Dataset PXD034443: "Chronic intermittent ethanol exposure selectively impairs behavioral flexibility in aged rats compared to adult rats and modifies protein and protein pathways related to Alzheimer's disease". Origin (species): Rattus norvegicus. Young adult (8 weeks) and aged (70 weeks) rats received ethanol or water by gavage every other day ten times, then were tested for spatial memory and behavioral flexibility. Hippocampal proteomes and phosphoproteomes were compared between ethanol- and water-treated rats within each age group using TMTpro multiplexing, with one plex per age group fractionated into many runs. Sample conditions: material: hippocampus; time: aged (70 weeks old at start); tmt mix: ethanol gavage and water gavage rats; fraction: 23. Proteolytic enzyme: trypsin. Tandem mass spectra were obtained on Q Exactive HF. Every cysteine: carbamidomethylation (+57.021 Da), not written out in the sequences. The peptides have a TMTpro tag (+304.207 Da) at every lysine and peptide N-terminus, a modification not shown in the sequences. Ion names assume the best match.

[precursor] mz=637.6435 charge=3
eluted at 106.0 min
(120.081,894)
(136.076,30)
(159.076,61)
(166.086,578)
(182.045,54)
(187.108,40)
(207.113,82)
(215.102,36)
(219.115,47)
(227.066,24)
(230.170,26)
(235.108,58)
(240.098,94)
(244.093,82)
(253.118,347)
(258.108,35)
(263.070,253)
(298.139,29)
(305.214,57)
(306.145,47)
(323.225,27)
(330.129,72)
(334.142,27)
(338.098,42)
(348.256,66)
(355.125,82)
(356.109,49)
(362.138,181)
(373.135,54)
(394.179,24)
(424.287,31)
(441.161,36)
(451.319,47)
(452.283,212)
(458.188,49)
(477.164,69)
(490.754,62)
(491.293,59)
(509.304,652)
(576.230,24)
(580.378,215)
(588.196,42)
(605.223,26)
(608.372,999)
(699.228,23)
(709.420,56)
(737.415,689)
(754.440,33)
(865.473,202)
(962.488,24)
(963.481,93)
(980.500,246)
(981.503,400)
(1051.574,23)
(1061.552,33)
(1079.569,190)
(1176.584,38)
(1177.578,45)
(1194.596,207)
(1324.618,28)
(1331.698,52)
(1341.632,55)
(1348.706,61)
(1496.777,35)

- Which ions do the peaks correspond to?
  166.086: y1 +F | 253.118: y2 +S | 452.283: b1 +F | 509.304: b2 +G | 608.372: b3 +V | 737.415: b4 +E | 865.473: b5 +Q | 980.500: b6 +D | 1079.569: b7 +V | 1194.596: b8 +D | 1341.632: b9 +M[+15.9949] | 235.108: y2-H2O | 306.145: y3-H2O | 491.293: b2-H2O | 962.488: b6-H2O | 963.481: b6-NH3 | 1061.552: b7-H2O | 1176.584: b8-H2O | 1177.578: b8-NH3 | 424.287: a1 | 580.378: a3 | 709.420: a4 | 1051.574: a7 | 159.076: AS internal | 187.108: DV-CO internal | 215.102: DV internal | 240.098: EQ-H2O internal | 244.093: QD internal | 258.108: EQ internal | 263.070: DM[+15.9949] internal | 330.129: DVD internal | 355.125: EQD-H2O internal | 362.138: VDM[+15.9949] internal | 373.135: EQD internal | 394.179: M[+15.9949]VF internal | 458.188: QDVD internal | 477.164: DVDM[+15.9949] internal | 120.081: immonium F | 305.214: intact tag

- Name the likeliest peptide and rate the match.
  FGVEQDVDM[+15.9949]VFASF
Match confidence: very high